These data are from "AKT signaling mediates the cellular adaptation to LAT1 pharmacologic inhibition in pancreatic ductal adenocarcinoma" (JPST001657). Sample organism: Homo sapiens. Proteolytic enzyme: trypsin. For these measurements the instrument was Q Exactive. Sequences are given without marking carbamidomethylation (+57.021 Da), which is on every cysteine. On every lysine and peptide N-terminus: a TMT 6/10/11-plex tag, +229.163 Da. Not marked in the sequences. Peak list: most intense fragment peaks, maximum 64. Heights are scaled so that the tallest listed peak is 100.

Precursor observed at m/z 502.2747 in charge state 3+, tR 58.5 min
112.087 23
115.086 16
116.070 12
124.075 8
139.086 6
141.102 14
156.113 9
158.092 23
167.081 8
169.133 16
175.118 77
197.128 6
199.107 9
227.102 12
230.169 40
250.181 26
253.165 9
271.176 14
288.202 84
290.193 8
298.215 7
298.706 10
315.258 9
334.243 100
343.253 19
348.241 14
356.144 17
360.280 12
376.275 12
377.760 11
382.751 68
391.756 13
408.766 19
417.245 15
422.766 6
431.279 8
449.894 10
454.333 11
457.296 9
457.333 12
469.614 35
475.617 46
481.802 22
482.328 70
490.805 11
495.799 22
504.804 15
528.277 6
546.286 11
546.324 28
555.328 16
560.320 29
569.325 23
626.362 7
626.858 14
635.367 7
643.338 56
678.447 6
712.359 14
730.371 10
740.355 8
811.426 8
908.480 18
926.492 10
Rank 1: LRPVS[Phospho]PEEIR - 99%
Modified residues: phosphorylation on S5
Chemical formula: C60[13C]4H111N17[15N]O21P
Calculated monoisotopic mass: 1503.8013 Da
Protein: Protein spire homolog 1 (SPIRE1, Q08AE8)
Residues: 383-392
Species: Homo sapiens
Measured neutral mass: 1503.802 Da
Assignments: 112.087 = imm R-NH3 | 158.092 = y(1)-NH3 | 169.133 = PV-CO internal | 175.118 = y(1) | 197.128 = PV internal | 199.107 = PE-CO internal | 227.102 = PE internal | 230.169 = cleaved tag | 250.181 = b(2)++ | 271.176 = y(2)-NH3 | 288.202 = y(2) | 290.193 = b(3)-NH3++ | 298.706 = b(3)++ | 315.258 = a(1) | 343.253 = b(1) | 348.241 = b(4)++ | 356.144 = PEE internal | 382.751 = b(5)-H3PO4++ | 417.245 = y(3) | 431.279 = b(6)-H3PO4++ | 469.614 = p-H3PO4+++ | 482.328 = b(2)-NH3 | 495.799 = b(7)-H3PO4++ | 528.277 = y(4)-H2O | 546.286 = y(4) | 560.320 = b(8)-H3PO4++ | 643.338 = y(5) | 678.447 = b(4)-NH3 | 712.359 = y(6)-H3PO4 | 811.426 = y(7)-H3PO4 | 908.480 = y(8)-H3PO4